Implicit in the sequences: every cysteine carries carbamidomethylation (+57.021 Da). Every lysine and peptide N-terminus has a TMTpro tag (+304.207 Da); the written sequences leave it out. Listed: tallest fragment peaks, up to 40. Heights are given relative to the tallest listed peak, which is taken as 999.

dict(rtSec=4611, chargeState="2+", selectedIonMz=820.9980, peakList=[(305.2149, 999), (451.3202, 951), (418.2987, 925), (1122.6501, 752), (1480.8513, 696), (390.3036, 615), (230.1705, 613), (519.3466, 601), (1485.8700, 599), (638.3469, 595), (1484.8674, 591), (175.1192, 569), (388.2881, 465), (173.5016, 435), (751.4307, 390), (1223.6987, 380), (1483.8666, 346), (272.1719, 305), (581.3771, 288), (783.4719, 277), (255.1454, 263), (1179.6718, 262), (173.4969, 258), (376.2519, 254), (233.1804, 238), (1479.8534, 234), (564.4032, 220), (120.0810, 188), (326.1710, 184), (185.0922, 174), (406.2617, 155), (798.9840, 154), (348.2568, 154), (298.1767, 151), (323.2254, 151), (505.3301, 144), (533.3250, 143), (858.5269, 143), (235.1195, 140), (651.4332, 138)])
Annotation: 175.1192 [y1+], 272.1719 [y2+], 581.3771 [y5+], 783.4719 [y7+], 1122.6501 [y10+], 1223.6987 [y11+], 418.2987 [b1+], 519.3466 [b2+], 858.5269 [b5+], 255.1454 [y2-NH3+], 390.3036 [a1+], 298.1767 [internal TPV], 305.2149 [whole tag]
Rank 1: ITPLETTPVIPR
ID confidence: very strong
Calculated mass: 1639.9833 Da | Intensity explained: 41% | Backbone bonds with an ion: 6 of 11 | Protein match: Peroxisomal ATPase PEX1 (Pex1, D3ZZB2)

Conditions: Species of origin: Rattus norvegicus. Experimental condition: material: whole brain. Enzyme: trypsin. Setup: Orbitrap Fusion, HCD.